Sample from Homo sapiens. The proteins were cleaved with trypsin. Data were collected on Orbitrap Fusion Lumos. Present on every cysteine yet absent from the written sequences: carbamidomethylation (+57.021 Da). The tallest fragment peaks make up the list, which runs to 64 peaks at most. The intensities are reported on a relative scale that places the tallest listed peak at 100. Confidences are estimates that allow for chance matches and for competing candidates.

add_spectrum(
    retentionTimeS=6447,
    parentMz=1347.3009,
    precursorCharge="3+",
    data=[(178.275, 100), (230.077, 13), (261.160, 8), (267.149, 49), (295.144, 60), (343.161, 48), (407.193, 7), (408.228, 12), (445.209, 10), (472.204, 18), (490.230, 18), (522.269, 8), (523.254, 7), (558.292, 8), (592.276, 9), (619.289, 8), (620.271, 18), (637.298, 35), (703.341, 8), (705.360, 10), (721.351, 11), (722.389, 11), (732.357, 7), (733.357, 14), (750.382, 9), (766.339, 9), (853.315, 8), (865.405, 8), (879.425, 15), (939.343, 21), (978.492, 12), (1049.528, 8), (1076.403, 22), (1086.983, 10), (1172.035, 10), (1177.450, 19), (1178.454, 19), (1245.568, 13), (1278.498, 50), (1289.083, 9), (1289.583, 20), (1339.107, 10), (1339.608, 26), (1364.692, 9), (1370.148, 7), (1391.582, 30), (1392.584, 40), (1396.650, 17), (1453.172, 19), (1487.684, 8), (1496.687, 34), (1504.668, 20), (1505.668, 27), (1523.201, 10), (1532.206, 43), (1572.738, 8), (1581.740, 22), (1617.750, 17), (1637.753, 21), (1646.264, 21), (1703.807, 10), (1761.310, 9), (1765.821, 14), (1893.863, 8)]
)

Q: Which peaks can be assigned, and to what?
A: a(2) at 267.149, b(2) at 295.144, IND internal at 343.161, TSFA internal at 407.193, b(3) at 408.228, NDIE internal at 472.204, FIND internal at 490.230, b(4) at 522.269, b(5)-H2O at 619.289, b(5)-NH3 at 620.271, b(5) at 637.298, a(6) at 722.389, b(6)-NH3 at 733.357, b(6) at 750.382, b(7) at 879.425, y(7) at 939.343, b(8) at 978.492, b(9) at 1049.528, y(8) at 1076.403, y(9) at 1177.450, y(9) M+1 at 1178.454, y(10) at 1278.498, y(22)^2 at 1339.107, y(22)^2 M+1 at 1339.608, y(11) at 1391.582, y(11) M+1 at 1392.584, y(25)-NH3^2 at 1487.684, y(12) at 1504.668, y(12) M+1 at 1505.668, y(26)-NH3^2 at 1523.201, y(27)-NH3^2 at 1572.738, y(13) at 1617.750, y(15) at 1893.863

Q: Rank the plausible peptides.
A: FFINDIEVASNITSFAVYDEFLLLTTHSHTCQCF
Assignment confidence: 99%